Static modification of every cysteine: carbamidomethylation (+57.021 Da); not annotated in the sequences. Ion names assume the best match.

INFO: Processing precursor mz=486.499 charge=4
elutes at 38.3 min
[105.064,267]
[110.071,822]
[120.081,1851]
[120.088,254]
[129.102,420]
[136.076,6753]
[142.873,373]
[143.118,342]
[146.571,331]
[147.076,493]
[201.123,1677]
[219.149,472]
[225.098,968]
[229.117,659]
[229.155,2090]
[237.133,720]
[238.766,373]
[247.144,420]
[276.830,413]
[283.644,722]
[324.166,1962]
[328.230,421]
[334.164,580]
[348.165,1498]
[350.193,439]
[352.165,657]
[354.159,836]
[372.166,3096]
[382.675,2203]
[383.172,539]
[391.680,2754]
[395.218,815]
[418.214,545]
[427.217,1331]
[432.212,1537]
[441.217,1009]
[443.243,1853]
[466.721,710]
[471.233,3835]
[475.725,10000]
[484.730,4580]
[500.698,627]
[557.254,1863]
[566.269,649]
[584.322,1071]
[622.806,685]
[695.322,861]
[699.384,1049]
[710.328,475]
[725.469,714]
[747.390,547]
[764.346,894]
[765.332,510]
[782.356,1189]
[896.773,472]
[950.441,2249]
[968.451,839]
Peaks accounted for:
  110.071 immonium H
  120.081 immonium F
  136.076 immonium Y
  225.098 internal-SH
  229.155 y2
  237.133 internal-HV
  283.644 b5++
  324.166 internal-SHV
  328.230 y3
  348.165 b6++
  350.193 y6++
  354.159 internal-FSH-H2O
  372.166 internal-FSH
  382.675 b7-H2O++
  383.172 b7-NH3++
  391.680 b7++
  395.218 b3
  432.212 b8-H2O++
  441.217 b8++
  471.233 internal-FSHV
  475.725 b9-H2O++
  484.730 b9++
  557.254 b10-H2O++
  622.806 b11++
  695.322 b6
  699.384 y6
  764.346 b7-H2O
  765.332 b7-NH3
  782.356 b7
  950.441 b9-H2O
  968.451 b9
Proposed sequence: RTHNGESVSYLFSHVPL
Estimated confidence: high
Not ruled out: none in contention
Modifications: none
Chemical formula: C87H131N25O26
Matched intensity: 78%
Backbone bonds with an ion: 9 of 16

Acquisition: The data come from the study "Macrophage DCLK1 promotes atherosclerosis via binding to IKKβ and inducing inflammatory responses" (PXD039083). The sample under study is from Homo sapiens. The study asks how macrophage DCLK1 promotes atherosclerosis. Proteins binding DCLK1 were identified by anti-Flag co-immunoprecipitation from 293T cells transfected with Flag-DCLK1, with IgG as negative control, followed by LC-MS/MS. Recorded for this sample: strain: HEK293T; material: cell lysate immunoprecipitate; genotype: Flag-DCLK1 overexpression; extract: co-immunoprecipitation. enzyme=trypsin. The instrument in this experiment was Q Exactive Plus; ions were fragmented by HCD.